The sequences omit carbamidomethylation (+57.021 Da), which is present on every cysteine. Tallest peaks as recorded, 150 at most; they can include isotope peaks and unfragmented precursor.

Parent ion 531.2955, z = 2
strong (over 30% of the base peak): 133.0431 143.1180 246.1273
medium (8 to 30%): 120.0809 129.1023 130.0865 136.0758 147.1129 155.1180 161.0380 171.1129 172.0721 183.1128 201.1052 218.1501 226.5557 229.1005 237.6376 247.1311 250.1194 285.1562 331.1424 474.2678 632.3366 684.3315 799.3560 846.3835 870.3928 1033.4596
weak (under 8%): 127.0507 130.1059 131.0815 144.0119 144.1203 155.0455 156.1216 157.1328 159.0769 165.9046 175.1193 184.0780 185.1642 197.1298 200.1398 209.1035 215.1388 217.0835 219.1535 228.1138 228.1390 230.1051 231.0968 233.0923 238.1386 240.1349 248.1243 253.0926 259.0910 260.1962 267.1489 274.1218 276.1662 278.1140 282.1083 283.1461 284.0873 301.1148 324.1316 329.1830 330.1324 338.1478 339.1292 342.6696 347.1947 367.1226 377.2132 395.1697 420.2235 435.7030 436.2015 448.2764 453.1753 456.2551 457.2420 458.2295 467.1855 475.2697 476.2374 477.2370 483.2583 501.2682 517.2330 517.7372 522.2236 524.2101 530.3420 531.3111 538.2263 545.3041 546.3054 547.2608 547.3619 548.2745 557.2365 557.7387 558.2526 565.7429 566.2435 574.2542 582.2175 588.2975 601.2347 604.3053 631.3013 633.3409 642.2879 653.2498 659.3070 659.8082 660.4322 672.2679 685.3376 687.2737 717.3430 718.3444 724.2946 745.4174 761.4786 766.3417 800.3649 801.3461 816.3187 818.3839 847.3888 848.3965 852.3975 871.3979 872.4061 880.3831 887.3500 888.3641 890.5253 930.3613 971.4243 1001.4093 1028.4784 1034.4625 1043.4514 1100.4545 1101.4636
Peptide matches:
#1 GNETLVSTIK - 90%
Modified residues: none; Formula: C45H80N12O17; Share of listed intensity explained: 12%; Cleavages seen: 6 of 9; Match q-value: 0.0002; Neutral mass: 1060.576 Da; Residues the ladder does not order: G1-N2, L5-V6, S7-T8
Fragment assignments:
129.1023 y1-H2O
130.0865 y1-NH3
130.1059 y1-H2O isotope
147.1129 y1
155.0455 b2-NH3
172.0721 b2
260.1962 y2
284.0873 b3-NH3
301.1148 b3
448.2764 y4
660.4322 y6
684.3315 b7-NH3
685.3376 b7-NH3 isotope
761.4786 y7
890.5253 y8
Likely also present: CLGLNYADHAEEAK, charge 3, m/z 530.91; its peaks: y2 218.1501, b2 274.1218, b3 331.1424, y3 347.1947, y4 476.2374, y7 799.3560, y8 870.3928, y9 1033.4596

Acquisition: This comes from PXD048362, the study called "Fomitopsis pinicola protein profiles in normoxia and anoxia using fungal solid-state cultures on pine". Biological source: Fomitopsis pinicola. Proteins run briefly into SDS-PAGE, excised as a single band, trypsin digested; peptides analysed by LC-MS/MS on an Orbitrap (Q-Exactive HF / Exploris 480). The enzyme used for digestion was trypsin. Mass spectrometer used: Orbitrap Exploris 480.